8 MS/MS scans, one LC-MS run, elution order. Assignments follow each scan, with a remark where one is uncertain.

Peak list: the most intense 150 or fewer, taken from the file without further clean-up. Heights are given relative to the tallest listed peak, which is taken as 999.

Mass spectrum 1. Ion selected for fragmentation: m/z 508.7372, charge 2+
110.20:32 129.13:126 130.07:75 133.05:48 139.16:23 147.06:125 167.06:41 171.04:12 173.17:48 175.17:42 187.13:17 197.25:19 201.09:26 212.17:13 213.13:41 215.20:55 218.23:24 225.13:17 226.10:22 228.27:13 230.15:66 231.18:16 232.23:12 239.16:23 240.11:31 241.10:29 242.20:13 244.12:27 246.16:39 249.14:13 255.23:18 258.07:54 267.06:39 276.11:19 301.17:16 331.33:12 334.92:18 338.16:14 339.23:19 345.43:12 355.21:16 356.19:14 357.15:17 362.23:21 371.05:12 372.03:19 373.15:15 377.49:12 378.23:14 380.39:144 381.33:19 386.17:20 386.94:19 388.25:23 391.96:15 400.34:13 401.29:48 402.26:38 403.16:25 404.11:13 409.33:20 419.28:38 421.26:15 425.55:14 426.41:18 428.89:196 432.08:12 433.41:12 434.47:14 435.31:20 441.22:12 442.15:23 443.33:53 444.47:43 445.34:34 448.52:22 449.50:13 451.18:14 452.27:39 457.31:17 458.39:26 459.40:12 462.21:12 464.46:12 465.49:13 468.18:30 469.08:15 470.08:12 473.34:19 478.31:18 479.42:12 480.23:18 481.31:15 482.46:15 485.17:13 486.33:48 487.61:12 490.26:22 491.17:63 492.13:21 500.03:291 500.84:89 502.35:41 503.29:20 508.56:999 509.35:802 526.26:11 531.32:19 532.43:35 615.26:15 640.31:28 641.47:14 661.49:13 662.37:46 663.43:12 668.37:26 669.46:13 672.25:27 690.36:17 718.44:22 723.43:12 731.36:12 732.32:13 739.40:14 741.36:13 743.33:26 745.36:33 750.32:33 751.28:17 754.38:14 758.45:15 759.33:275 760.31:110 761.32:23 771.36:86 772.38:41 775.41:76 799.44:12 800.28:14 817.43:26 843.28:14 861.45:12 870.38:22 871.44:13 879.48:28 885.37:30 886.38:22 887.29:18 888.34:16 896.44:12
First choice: MNCHEGVVK
Match probability: 0.99
Mods: none
Mass error: +1.9 ppm
Cleavages seen: 6 of 8
Protein's organism: Homo sapiens
Order not fixed by the main ion series: N2-C3
Assigned peaks:
m/z 110.20: Imm-H
m/z 129.13: y1-H2O
m/z 147.06: y1
m/z 218.23: a2
m/z 443.33: y8²⁺
m/z 468.18: b4-H2O
m/z 486.33: b4
m/z 500.03: precursor-H2O²⁺
m/z 531.32: y5
m/z 615.26: b5
m/z 668.37: y6
m/z 669.46: y6 iso1
m/z 672.25: b6
m/z 771.36: y7 or b7
m/z 870.38: b8
m/z 871.44: b8 iso1
m/z 885.37: y8
m/z 886.38: y8 iso1

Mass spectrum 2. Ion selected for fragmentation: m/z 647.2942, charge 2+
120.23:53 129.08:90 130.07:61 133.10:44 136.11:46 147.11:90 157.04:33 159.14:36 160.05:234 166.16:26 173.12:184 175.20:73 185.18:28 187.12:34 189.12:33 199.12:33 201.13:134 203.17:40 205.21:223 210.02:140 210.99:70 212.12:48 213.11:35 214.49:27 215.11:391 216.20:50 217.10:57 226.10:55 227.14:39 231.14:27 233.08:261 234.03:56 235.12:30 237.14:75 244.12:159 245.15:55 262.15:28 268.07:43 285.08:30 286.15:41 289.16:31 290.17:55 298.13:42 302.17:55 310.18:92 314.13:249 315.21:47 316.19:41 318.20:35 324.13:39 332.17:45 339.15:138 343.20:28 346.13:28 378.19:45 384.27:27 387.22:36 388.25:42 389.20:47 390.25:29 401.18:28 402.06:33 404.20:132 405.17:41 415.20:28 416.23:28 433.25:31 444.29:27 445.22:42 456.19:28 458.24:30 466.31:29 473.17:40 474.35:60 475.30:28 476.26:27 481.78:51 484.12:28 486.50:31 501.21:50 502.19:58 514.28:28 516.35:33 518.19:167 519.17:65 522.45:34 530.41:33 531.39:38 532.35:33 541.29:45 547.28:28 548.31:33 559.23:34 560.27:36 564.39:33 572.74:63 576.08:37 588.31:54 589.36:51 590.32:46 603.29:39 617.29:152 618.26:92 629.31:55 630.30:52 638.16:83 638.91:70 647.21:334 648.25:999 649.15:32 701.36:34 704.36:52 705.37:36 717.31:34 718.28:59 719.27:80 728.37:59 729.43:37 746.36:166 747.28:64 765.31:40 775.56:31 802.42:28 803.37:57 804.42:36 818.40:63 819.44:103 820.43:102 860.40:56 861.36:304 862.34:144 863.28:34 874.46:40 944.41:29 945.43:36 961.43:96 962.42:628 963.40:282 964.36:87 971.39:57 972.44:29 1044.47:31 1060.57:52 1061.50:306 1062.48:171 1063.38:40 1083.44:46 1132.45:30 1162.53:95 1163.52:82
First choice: MTVTDQ[Deamidated]VNC[Carbamidomethyl]PK
Match probability: 0.65
Alternative assignments: MTVTDQVN[Deamidated]C[Carbamidomethyl]PK 0.35
Protein's organism: Homo sapiens
Assigned peaks for the first candidate:
m/z 129.08: y1-H2O
m/z 147.11: y1
m/z 205.21: a2
m/z 215.11: b2-H2O
m/z 226.10: y2-H2O
m/z 233.08: b2
m/z 244.12: y2
m/z 314.13: b3-H2O
m/z 332.17: b3
m/z 404.20: y3
m/z 415.20: b4-H2O
m/z 433.25: b4
m/z 481.78: y8²⁺
m/z 501.21: y4-NH3
m/z 518.19: y4
m/z 519.17: y4 iso1
m/z 548.31: b5
m/z 617.29: y5
m/z 638.16: precursor-H2O²⁺
m/z 746.36: y6
m/z 747.28: y6 iso1
m/z 861.36: y7
m/z 862.34: y7 iso1
m/z 944.41: y8-H2O
m/z 945.43: y8-NH3
m/z 962.42: y8
m/z 963.40: y8 iso1
m/z 1044.47: y9-NH3
m/z 1061.50: y9
m/z 1062.48: y9 iso1
m/z 1162.53: y10
m/z 1163.52: y10 iso1

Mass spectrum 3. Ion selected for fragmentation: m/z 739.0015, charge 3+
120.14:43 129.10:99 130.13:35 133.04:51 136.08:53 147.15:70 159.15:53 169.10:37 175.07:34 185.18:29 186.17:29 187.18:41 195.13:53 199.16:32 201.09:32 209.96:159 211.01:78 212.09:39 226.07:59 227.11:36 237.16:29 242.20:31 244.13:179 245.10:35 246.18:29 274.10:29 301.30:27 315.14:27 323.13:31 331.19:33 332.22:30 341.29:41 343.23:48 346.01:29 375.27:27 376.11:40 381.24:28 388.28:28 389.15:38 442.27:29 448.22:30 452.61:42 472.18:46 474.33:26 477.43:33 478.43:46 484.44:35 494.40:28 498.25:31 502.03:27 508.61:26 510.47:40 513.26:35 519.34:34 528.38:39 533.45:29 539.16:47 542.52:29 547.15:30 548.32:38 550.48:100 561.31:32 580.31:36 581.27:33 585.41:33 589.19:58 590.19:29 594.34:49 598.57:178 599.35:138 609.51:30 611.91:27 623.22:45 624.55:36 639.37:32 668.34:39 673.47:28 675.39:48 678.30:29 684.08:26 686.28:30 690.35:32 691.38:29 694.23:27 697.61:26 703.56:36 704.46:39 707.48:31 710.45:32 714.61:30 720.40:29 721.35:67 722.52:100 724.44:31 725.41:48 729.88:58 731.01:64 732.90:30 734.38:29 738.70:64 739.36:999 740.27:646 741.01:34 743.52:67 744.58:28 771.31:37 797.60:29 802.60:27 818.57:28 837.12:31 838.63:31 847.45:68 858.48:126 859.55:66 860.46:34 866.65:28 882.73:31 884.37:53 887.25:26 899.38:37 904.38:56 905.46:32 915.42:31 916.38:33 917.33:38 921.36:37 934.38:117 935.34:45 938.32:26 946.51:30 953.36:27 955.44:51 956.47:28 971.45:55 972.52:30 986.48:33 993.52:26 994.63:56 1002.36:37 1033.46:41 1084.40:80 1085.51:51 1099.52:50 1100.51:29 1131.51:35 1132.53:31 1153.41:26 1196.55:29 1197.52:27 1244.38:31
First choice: KC[Carbamidomethyl]SYTEDAQ[Deamidated]C[Carbamidomethyl]IDGTIEVPK
Match probability: 0.98
Mods: carbamidomethylation on C2, deamidation on Q9 and carbamidomethylation on C10
Mass error: +0.3 ppm
Cleavages seen: 12 of 18
Protein's organism: Homo sapiens
Order not fixed by the main ion series: K1-S3, T5-D7, G13-T14, I15-E16
Assigned peaks:
m/z 129.10: y1-H2O
m/z 136.08: Imm-Y
m/z 147.15: y1
m/z 226.07: y2-H2O
m/z 244.13: y2
m/z 343.23: y3
m/z 376.11: b3
m/z 539.16: b4
m/z 585.41: y5
m/z 725.41: y7-H2O
m/z 743.52: y7
m/z 744.58: y7 iso1
m/z 858.48: y8
m/z 859.55: y8 iso1
m/z 884.37: b7
m/z 955.44: b8
m/z 956.47: b8 iso1
m/z 971.45: y9
m/z 972.52: y9 iso1
m/z 986.48: b17²⁺
m/z 1084.40: b9
m/z 1085.51: b9 iso1
m/z 1131.51: y10
m/z 1132.53: y10 iso1
m/z 1244.38: b10

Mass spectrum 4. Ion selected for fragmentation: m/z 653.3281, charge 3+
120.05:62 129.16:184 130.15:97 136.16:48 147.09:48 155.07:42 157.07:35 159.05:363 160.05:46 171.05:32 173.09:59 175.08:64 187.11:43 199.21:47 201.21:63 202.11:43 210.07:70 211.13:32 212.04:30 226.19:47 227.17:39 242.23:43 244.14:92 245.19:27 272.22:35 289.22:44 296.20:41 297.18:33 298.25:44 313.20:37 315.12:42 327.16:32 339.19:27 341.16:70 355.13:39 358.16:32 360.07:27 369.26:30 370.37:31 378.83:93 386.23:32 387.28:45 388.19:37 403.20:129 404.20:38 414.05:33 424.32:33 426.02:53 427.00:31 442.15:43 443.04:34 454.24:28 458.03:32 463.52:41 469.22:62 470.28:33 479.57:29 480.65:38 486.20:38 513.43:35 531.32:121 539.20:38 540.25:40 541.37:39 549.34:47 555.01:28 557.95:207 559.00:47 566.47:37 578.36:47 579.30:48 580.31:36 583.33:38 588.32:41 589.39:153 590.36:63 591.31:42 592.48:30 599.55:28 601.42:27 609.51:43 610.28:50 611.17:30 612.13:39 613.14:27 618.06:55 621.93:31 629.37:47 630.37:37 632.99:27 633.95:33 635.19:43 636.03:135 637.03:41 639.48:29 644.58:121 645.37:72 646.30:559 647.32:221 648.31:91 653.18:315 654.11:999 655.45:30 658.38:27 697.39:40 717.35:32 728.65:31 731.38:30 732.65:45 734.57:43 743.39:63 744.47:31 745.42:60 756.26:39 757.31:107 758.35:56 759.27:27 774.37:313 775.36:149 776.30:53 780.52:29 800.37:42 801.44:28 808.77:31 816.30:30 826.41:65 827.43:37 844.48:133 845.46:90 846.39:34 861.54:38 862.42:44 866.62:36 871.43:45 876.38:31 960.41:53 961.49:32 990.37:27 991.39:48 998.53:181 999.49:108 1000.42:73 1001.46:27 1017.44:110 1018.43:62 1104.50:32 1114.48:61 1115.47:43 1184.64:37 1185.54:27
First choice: ISIKPTCTPGWQGWNNR
Match probability: 0.99
Mods: none
Mass error: -0.2 ppm
Cleavages seen: 11 of 16
Protein's organism: Homo sapiens
Order not fixed by the main ion series: I1-S2, I3-C7
Assigned peaks:
m/z 159.05: Imm-W
m/z 173.09: a2
m/z 175.08: y1
m/z 201.21: b2
m/z 289.22: y2
m/z 296.20: b3-H2O
m/z 403.20: y3
m/z 404.20: y3 iso1
m/z 424.32: b4-H2O
m/z 557.95: y9²⁺
m/z 589.39: y4
m/z 590.36: y4 iso1
m/z 646.30: y5
m/z 647.32: y5 iso1
m/z 743.39: b7
m/z 744.47: b7 iso1
m/z 757.31: y6-NH3
m/z 758.35: y6-NH3 iso1
m/z 774.37: y6
m/z 775.36: y6 iso1
m/z 844.48: b8
m/z 845.46: b8 iso1
m/z 960.41: y7
m/z 961.49: y7 iso1
m/z 998.53: b10
m/z 999.49: b10 iso1
m/z 1017.44: y8
m/z 1018.43: y8 iso1
m/z 1114.48: y9
m/z 1115.47: y9 iso1
m/z 1184.64: b11
m/z 1185.54: b11 iso1

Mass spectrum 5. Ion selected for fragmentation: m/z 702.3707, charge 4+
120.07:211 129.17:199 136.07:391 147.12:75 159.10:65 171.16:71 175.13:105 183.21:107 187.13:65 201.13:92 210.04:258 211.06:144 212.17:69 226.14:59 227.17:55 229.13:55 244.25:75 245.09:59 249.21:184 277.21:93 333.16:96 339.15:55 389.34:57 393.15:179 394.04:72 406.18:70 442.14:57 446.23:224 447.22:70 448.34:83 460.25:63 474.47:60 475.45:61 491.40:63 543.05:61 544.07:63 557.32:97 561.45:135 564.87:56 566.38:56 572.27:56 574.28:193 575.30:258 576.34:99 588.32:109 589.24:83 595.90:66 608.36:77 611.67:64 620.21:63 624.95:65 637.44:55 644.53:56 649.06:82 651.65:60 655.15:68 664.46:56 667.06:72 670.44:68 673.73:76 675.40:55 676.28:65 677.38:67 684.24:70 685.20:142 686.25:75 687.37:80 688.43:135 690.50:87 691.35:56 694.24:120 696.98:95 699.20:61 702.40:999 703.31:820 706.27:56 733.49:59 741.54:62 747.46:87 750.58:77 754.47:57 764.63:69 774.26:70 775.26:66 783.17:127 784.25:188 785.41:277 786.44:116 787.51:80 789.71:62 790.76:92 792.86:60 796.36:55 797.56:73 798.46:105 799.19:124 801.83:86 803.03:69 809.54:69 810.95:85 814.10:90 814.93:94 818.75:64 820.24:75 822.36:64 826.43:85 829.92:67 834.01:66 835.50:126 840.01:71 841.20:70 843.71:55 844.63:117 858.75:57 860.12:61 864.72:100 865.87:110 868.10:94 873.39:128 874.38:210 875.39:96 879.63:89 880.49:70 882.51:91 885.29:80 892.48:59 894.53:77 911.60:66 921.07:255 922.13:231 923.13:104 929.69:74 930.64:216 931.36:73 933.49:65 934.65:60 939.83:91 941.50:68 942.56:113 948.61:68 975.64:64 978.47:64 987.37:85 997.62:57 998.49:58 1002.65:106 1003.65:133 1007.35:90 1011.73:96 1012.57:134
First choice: YLEVQYKPQVHIQMTYPLQ[Deamidated]GLTR
Match probability: 0.60
Alternative assignments: YLEVQ[Deamidated]YKPQVHIQMTYPLQGLTR 0.20; something else 0.20
Assigned peaks for the first candidate:
m/z 136.07: Imm-Y
m/z 175.13: y1
m/z 249.21: a2
m/z 277.21: b2
m/z 389.34: y3
m/z 406.18: b3
m/z 446.23: y4
m/z 447.22: y4 iso1
m/z 575.30: y5
m/z 576.34: y5 iso1
m/z 688.43: y6
m/z 785.41: y7
m/z 786.44: y7 iso1
m/z 796.36: b6
m/z 814.10: b13²⁺
m/z 879.63: b14²⁺
m/z 948.61: y8
m/z 1011.73: b16²⁺

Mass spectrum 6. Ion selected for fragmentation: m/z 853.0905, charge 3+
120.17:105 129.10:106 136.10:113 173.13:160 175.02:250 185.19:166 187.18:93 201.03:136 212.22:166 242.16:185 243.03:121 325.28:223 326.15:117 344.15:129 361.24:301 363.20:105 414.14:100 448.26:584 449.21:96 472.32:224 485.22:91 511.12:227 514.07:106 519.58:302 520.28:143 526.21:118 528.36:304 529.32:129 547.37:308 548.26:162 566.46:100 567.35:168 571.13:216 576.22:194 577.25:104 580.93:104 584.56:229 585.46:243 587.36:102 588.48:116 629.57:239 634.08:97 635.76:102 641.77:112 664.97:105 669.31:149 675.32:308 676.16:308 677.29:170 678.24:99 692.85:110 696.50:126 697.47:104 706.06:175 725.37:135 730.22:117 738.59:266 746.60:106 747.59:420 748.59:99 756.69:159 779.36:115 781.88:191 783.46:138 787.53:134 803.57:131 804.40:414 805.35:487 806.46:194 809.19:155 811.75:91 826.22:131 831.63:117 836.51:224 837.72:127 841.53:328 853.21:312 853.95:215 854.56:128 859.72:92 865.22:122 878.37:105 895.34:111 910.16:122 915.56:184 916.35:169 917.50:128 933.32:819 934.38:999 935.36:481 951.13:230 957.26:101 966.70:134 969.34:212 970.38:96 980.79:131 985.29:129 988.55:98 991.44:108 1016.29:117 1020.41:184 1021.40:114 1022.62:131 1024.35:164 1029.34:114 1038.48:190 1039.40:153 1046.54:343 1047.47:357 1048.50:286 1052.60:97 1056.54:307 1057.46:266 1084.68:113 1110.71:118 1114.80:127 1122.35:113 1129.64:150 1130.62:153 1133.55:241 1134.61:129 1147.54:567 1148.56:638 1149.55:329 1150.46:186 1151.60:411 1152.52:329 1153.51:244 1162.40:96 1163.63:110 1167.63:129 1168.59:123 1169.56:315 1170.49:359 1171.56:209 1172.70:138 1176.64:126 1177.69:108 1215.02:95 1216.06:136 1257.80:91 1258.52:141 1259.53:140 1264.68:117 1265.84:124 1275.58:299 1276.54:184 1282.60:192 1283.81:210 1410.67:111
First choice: Q[Deamidated]ALNEHFQSILQTLEEQVSGER
Match probability: 0.90
Mods: deamidation on Q1
Mass error: +1.6 ppm
Cleavages seen: 14 of 21
Protein's organism: Homo sapiens
Order not fixed by the main ion series: Q1-A2, L3-F7, G20-R22
Assigned peaks:
m/z 120.17: Imm-F
m/z 173.13: a2
m/z 201.03: b2
m/z 344.15: y3-NH3
m/z 361.24: y3
m/z 448.26: y4
m/z 449.21: y4 iso1
m/z 485.22: b8²⁺
m/z 547.37: y5
m/z 585.46: b10²⁺
m/z 675.32: y6
m/z 706.06: b12²⁺
m/z 747.59: b13-H2O²⁺
m/z 756.69: b13²⁺
m/z 804.40: y7
m/z 841.53: b7
m/z 933.32: y8
m/z 1038.48: b9-H2O
m/z 1039.40: b9-H2O iso1
m/z 1046.54: y9
m/z 1056.54: b9
m/z 1147.54: y10
m/z 1151.60: b10-H2O
m/z 1152.52: b10-H2O iso1
m/z 1169.56: b10
m/z 1275.58: y11
m/z 1276.54: y11 iso1
m/z 1282.60: b11
m/z 1410.67: b12

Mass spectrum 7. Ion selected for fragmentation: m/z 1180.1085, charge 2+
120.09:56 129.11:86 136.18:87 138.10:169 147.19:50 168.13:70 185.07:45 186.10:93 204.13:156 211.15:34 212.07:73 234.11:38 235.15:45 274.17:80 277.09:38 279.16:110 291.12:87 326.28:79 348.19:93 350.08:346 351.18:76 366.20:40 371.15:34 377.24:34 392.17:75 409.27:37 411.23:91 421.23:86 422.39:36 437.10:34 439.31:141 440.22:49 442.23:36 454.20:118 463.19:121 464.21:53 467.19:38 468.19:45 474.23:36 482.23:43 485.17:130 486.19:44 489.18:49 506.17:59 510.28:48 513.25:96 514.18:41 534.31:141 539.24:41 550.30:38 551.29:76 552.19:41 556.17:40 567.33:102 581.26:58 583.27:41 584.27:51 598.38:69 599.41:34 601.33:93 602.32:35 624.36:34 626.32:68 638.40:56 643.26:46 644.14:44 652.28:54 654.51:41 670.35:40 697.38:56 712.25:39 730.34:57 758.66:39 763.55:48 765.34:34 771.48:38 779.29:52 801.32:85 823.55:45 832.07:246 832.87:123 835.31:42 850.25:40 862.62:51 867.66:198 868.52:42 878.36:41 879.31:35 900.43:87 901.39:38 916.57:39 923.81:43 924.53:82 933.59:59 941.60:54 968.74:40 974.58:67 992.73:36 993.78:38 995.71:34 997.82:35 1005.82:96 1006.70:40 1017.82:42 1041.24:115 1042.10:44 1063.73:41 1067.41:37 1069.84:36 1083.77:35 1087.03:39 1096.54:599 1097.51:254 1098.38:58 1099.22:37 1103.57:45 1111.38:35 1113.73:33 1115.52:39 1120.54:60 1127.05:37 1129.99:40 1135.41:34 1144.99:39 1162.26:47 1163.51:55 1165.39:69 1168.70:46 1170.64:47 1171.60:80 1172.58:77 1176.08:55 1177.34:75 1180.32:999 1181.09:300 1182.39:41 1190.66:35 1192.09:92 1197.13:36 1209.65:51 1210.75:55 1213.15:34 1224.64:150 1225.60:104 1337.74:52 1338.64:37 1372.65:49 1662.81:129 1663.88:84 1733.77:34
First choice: YDAYLAPNNLKPVVAEFYGSK
Match probability: 0.90
Mods: none
Mass error: +5.4 ppm
Cleavages seen: 16 of 20
Protein's organism: Homo sapiens
Order not fixed by the main ion series: Y1-D2, P7-N9, P12-V13
Assigned peaks:
m/z 120.09: Imm-F
m/z 129.11: y1-H2O
m/z 147.19: y1
m/z 234.11: y2
m/z 274.17: y3-NH3
m/z 279.16: b2
m/z 291.12: y3
m/z 350.08: b3
m/z 351.18: b3 iso1
m/z 437.10: y4-NH3
m/z 454.20: y4
m/z 485.17: a4
m/z 513.25: b4
m/z 514.18: b4 iso1
m/z 583.27: y5-H2O
m/z 584.27: y5-NH3
m/z 601.33: y5
m/z 602.32: y5 iso1
m/z 626.32: b5
m/z 697.38: b6
m/z 712.25: y6-H2O
m/z 730.34: y6
m/z 801.32: y7
m/z 832.07: y15²⁺
m/z 867.66: y16²⁺
m/z 900.43: y8
m/z 901.39: y8 iso1
m/z 1041.24: y19²⁺
m/z 1096.54: y10
m/z 1097.51: y10 iso1
m/z 1135.41: b10
m/z 1224.64: y11
m/z 1225.60: y11 iso1
m/z 1337.74: y12
m/z 1338.64: y12 iso1
m/z 1662.81: y15
m/z 1663.88: y15 iso1

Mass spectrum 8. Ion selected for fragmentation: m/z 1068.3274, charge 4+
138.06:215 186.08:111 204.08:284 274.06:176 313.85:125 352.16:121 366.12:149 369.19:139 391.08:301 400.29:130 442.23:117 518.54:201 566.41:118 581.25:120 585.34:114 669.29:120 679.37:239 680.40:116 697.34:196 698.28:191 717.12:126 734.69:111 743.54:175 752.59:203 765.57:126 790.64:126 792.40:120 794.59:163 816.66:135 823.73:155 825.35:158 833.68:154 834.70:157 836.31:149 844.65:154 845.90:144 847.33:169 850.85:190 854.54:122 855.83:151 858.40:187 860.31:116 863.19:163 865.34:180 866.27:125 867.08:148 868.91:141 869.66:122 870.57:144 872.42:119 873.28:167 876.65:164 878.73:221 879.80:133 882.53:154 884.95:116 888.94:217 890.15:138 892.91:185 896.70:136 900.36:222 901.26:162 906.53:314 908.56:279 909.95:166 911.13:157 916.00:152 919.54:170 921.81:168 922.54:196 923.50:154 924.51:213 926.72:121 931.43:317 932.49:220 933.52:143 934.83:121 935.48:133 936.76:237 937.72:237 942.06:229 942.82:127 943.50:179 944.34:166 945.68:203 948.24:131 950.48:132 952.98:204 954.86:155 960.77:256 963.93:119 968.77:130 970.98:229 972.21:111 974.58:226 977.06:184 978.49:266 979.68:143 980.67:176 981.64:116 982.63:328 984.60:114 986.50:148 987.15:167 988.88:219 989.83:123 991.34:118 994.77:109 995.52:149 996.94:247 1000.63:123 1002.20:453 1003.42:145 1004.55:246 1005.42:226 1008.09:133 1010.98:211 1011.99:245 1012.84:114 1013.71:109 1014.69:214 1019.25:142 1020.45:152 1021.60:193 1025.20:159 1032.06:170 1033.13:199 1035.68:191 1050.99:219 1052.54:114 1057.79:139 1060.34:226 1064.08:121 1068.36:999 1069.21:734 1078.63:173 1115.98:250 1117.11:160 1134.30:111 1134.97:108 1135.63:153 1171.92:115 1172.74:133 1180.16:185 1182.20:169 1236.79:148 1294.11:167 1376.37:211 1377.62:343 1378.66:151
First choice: TIHLTMPQLVLQGSYDLQDLLAQ[Deamidated]AELPAILHTELNLQK selected as M+1
Match probability: 0.50
Alternative assignments: something else 0.50
Assigned peaks:
m/z 352.16: b3
m/z 566.41: b5
m/z 697.34: b6
m/z 717.12: b13²⁺
m/z 922.54: b8
m/z 982.63: y8
m/z 1035.68: b9
m/z 1134.30: b20²⁺
m/z 1180.16: y21²⁺
m/z 1236.79: y22²⁺
m/z 1294.11: y23²⁺

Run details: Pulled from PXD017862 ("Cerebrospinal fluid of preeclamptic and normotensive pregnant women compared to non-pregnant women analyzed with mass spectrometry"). The sample material stems from Homo sapiens. The sample: material: cerebrospinal fluid. The proteins had been digested by trypsin. The fragmentation method was HCD, and the measurements were made on Orbitrap Fusion Lumos. Low-resolution MS/MS; allow 0.5 m/z on fragment masses.